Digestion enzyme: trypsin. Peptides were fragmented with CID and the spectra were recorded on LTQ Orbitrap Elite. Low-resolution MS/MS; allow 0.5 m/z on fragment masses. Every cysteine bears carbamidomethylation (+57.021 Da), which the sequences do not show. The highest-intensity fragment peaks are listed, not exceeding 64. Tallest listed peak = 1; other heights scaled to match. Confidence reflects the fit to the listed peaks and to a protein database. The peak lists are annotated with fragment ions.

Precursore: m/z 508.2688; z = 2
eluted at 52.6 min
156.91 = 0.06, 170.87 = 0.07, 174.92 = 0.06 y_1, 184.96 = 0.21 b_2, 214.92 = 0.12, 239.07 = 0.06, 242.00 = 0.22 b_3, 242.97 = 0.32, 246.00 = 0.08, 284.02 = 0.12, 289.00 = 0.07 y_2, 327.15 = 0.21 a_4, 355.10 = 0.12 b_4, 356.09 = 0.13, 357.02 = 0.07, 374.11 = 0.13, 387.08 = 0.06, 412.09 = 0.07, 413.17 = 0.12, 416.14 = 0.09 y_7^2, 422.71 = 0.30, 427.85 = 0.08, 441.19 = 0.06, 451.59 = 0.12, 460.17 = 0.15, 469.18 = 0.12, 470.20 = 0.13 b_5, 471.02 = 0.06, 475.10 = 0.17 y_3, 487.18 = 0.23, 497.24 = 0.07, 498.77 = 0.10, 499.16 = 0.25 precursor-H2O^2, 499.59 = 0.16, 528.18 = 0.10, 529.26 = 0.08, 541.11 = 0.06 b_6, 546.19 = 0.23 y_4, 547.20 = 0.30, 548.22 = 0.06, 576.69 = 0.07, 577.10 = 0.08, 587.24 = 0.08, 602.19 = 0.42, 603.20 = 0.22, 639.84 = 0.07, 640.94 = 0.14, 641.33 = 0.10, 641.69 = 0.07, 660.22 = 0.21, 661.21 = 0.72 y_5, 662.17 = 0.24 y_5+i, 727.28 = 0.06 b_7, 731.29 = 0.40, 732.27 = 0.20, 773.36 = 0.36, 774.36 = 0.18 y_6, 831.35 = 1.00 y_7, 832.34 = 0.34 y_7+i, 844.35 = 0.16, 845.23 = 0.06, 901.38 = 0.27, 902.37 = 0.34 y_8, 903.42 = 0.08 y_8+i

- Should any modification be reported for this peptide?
  No, there is none to report.

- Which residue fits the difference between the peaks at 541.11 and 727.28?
  The residue mass of tryptophan (W) is 186.08, which matches the gap of 186.17.

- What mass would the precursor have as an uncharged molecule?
  1014.523 Da, obtained as 2 × (m/z − 1.00728).

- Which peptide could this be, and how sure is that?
  IAGLDAWNR 0.99

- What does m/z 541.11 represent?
  m/z 541.11: b_6, the first 6 residues (IAGLDA), charge 1+.